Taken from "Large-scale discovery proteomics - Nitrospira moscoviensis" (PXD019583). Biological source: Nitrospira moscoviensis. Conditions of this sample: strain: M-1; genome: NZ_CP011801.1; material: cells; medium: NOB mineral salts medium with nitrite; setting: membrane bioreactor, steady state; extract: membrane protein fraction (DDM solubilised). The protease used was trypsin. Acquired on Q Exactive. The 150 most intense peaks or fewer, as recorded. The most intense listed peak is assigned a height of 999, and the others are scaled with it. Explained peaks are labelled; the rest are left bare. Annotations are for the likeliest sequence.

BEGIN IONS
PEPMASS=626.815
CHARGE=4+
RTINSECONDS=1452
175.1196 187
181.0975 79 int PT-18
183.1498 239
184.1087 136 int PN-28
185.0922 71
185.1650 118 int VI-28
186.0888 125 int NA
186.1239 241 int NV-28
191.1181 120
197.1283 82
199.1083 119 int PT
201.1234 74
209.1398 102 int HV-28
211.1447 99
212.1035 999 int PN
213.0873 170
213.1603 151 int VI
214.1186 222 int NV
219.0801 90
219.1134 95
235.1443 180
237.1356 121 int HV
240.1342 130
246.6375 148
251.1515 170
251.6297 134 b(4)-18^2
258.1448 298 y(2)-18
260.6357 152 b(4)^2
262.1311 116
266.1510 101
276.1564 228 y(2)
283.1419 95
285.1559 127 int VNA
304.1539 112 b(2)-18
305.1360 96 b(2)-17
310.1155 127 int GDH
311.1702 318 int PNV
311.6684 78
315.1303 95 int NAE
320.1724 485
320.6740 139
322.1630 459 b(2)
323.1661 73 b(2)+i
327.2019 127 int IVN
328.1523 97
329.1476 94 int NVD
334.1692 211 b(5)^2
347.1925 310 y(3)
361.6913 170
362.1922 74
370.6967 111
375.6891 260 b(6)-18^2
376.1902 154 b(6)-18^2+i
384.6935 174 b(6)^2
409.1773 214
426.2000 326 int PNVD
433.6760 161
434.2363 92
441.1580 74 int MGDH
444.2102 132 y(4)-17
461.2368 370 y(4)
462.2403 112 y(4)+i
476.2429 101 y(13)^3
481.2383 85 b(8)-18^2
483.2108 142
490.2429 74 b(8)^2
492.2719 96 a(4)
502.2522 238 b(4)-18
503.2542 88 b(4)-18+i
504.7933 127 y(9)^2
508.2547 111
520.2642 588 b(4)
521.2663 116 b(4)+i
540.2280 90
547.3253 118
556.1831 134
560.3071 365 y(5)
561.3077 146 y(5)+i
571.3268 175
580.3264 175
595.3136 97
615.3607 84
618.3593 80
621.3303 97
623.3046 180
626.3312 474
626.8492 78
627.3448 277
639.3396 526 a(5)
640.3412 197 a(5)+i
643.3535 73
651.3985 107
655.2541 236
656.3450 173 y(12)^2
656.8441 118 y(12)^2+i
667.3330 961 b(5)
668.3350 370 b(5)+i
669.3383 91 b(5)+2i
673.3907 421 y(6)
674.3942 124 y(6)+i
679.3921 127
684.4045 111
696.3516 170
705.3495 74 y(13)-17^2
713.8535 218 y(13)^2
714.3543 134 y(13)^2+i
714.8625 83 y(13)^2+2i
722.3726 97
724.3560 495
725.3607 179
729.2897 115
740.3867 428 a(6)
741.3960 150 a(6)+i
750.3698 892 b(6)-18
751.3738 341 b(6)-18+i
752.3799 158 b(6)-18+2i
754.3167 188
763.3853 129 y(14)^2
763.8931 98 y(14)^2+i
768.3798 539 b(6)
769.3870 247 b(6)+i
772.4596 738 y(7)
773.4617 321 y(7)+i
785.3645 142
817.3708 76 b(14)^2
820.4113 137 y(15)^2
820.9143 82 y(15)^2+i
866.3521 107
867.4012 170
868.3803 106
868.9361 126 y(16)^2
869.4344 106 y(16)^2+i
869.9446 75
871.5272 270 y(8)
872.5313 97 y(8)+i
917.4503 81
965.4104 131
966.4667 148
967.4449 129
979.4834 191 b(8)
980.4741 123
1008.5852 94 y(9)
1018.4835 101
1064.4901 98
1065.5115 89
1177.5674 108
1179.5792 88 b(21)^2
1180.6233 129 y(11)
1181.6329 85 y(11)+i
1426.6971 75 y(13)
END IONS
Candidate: (+27.99)-HRPTFTPNVDMGDHVVIVNAEK
Estimated probability: 90%
Chemical formula: C109H170N32O34S
Calculated mass: 2503.2278 Da
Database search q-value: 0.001
Protein: Large ribosomal subunit protein uL13 (rplM, A0A0K2GC42)
Species: Nitrospira moscoviensis
Stretches of unproven order: H1-R2, P3-T4, G12-D13